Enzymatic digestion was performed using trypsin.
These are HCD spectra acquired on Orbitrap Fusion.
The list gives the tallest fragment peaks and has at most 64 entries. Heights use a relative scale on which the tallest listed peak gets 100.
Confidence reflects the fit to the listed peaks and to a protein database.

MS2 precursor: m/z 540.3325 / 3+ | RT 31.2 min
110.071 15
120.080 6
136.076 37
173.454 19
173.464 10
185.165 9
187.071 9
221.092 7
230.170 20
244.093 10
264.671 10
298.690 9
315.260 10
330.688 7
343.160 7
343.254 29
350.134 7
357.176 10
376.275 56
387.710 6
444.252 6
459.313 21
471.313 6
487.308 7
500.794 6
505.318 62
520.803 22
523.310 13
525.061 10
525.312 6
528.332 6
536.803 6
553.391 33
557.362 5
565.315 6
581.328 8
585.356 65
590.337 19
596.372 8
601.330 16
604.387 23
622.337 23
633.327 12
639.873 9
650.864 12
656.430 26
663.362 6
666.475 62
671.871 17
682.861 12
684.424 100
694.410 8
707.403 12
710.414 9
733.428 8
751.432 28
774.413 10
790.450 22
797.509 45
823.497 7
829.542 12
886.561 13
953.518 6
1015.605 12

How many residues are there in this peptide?
10 residues in total.

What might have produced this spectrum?
(+229.16)-IPILYGEVEK(+229.16) - near certain, 99%

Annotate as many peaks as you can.
Y immonium at 136.076, cleaved tag at 230.170, a1 at 315.260, b1 at 343.254, int(YGE) at 350.134, y1 at 376.275, y2-H2O at 487.308, y2 at 505.318, b3 at 553.391, y3 at 604.387, b4 at 666.475, y4 at 733.428, y5 at 790.450, b5 at 829.542, b6 at 886.561, y6 at 953.518, b7 at 1015.605

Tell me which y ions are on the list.
y1, y2, y3, y4, y5 and y6.